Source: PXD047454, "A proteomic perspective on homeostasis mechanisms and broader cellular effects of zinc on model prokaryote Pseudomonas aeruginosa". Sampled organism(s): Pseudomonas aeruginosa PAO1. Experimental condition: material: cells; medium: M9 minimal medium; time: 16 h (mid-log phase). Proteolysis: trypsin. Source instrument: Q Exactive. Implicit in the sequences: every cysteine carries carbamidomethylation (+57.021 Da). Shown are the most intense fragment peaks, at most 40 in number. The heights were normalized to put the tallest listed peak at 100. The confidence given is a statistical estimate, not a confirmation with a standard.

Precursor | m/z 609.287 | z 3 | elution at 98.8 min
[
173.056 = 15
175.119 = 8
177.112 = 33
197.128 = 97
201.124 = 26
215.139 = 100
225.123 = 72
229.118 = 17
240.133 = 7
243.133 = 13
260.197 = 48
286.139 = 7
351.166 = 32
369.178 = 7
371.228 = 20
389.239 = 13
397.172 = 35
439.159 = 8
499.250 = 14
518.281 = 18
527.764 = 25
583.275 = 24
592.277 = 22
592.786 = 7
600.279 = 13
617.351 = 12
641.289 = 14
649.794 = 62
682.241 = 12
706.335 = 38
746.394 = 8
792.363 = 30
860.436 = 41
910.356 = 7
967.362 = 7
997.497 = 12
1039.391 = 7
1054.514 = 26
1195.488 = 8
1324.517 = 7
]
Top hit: ELGDIDEGHNEVEELK (99%)
Formula: C76H120N20O32 | Calculated monoisotopic mass: 1824.8378 Da | Backbone bonds with an ion: 12 of 15 | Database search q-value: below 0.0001 | Precursor neutral mass: 1824.839 Da | Residues the ladder does not order: E1-L2, G3-D4, L15-K16
Assignments:
[
173.056 = 15 <internal GD>
175.119 = 8 <none>
177.112 = 33 <none>
197.128 = 97 <none>
201.124 = 26 <internal DI-28>
215.139 = 100 <a2>
225.123 = 72 <b2-18>
229.118 = 17 <internal DI>
240.133 = 7 <none>
243.133 = 13 <b2>
260.197 = 48 <y2>
286.139 = 7 <internal LGD>
351.166 = 32 <none>
369.178 = 7 <none>
371.228 = 20 <y3-18>
389.239 = 13 <y3>
397.172 = 35 <b4-18>
439.159 = 8 <internal DEGH>
499.250 = 14 <y8(2+)>
518.281 = 18 <y4>
527.764 = 25 <y9(2+)>
583.275 = 24 <y10-18(2+)>
592.277 = 22 <y10(2+)>
592.786 = 7 <none>
600.279 = 13 <none>
617.351 = 12 <y5>
641.289 = 14 <y11-17(2+)>
649.794 = 62 <y11(2+)>
682.241 = 12 <none>
706.335 = 38 <y12(2+)>
746.394 = 8 <y6>
792.363 = 30 <y14(2+)>
860.436 = 41 <y7>
910.356 = 7 <none>
967.362 = 7 <none>
997.497 = 12 <y8>
1039.391 = 7 <none>
1054.514 = 26 <y9>
1195.488 = 8 <none>
1324.517 = 7 <none>
]